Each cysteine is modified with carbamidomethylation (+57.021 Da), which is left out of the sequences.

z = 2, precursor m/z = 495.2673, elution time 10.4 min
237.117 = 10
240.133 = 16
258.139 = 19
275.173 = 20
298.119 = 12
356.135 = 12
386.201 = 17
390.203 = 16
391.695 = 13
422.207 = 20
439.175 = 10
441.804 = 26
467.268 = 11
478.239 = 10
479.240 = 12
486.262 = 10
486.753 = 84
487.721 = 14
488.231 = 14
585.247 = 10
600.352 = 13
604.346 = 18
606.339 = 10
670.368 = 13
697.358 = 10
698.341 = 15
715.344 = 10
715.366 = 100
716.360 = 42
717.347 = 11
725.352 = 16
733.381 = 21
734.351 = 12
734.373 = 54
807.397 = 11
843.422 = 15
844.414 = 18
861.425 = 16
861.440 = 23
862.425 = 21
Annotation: y2 = 275.173, y3 = 390.203, y6 = 733.381, y7 = 861.425, b3 = 386.201, b6 = 715.366, b7 = 843.422, b7++ = 422.207, y6-NH3 = 716.360, y7-NH3 = 844.414, b2-NH3 = 240.133, b6-H2O = 697.358, b6-NH3 = 698.341, prec-H2O++ = 486.262, prec-NH3++ = 486.753
Sequence: KQETIDQK (firm, 98%)
Modified residues: none
Formula: C41H72N12O16
Calculated mass: 988.5189 Da
Precursor mass error: +1.1 ppm
Share of listed intensity explained: 52%
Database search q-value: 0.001
Source protein: Uncharacterized protein (NEF87_003829, A0ABY6HVL2)
Residues: 531-538
Species: Candidatus Lokiarchaeum
Residues whose order the peaks leave open: T4-I5

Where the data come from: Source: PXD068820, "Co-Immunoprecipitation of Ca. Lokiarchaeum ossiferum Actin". The sample was sourced from Candidatus Lokiarchaeum ossiferum. Proteolytic enzyme: trypsin. Data were collected on timsTOF HT.